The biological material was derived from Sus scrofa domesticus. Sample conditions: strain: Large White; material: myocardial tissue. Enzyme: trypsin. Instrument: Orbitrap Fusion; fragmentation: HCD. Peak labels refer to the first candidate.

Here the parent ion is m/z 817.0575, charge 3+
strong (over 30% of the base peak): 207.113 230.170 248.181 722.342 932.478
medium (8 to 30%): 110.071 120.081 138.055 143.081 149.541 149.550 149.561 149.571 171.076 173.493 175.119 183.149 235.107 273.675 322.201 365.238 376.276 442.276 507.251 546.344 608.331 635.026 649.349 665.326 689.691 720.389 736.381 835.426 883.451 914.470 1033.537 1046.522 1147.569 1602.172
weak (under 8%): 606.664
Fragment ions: 120.081 -> immonium F, 175.119 -> y1+, 230.170 -> intact tag, 507.251 -> y5+, 665.326 -> y7+, 720.389 -> b5+, 722.342 -> y8+, 835.426 -> y9+, 883.451 -> b6+, 914.470 -> y10-H2O+, 932.478 -> y10+, 1046.522 -> y11+, 1147.569 -> y12+
Best hit: [TMT6plex]-SFAGQYSC[Carbamidomethyl]TATNPIGSASSSAR [good, 90%]
Mods: a TMT 6/10/11-plex tag on the N-terminus and carbamidomethylation on C8
Theoretical neutral mass: 2448.1542 Da
Precursor mass error: -1.5 ppm
Matched intensity: 46%
Measured neutral mass: 2448.151 Da
Residues the ladder does not order: S1-Q5, S7-A10, S16-A17, S18-A21